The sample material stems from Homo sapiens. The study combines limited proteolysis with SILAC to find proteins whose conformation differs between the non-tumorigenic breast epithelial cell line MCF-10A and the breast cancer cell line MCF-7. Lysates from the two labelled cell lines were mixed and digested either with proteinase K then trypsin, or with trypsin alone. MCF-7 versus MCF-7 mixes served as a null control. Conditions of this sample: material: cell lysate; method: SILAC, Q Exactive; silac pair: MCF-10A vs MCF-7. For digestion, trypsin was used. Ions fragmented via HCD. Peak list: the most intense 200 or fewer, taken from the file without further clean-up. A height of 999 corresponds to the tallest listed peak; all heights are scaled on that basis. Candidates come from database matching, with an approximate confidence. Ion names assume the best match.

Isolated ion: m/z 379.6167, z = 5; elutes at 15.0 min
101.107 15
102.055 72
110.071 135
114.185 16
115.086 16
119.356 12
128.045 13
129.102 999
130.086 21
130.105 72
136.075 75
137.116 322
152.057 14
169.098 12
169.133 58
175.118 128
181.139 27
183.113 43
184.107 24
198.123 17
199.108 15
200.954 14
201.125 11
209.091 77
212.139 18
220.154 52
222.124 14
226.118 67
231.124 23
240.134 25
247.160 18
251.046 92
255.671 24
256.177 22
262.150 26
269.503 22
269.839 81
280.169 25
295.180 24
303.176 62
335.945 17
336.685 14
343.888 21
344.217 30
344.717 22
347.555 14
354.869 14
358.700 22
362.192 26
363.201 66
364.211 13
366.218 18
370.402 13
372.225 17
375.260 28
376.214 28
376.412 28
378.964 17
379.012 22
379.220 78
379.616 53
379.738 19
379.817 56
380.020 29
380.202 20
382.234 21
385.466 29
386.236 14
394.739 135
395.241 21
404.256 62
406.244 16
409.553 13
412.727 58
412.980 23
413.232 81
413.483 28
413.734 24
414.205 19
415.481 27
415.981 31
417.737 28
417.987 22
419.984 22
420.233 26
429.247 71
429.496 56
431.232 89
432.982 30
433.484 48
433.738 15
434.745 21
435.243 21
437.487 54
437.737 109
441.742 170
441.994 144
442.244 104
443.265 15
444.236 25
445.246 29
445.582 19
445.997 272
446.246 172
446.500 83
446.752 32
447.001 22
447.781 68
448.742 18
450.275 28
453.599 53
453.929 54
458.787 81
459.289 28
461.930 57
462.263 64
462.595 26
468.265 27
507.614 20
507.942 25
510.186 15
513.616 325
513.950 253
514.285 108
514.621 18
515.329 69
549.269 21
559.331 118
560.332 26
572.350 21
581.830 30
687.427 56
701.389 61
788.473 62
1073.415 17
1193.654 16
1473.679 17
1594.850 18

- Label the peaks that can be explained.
  513.62 (y12^3) | 513.95 (y12^3 13C) | 394.74 (y6^2) | 110.07 (Imm-H) | 175.12 (y1) | 559.33 (y4) | 514.29 (y12^3 13C2) | 431.23 (y3) | 458.79 (y7^2) | 102.06 (Imm-E) | 515.33 (y8^2) | 788.47 (y6) | 303.18 (y2) | 701.39 (y11^2) | 379.82 (prec^5 13C) | 687.43 (y5) | 379.62 (prec^5) | 344.22 (y5^2) | 380.02 (prec^5 13C2) | 450.28 (y7-NH3^2) | 459.29 (y7^2 13C) | 376.21 (prec-NH3^5) | 376.41 (prec-NH3^5 13C) | 560.33 (y4 13C) | 280.17 (y4^2) | 344.72 (y5^2 13C) | 395.24 (y6^2 13C) | 572.35 (y9^2) | 343.89 (y8^3) | 380.20 (internal NKH) | 414.21 (y3-NH3) | 514.62 (y12^3 13C3) | 101.11 (Imm-K)

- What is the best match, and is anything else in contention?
  LNKHEENLKTKKQQR
Est. probability: 99%
Not ruled out: none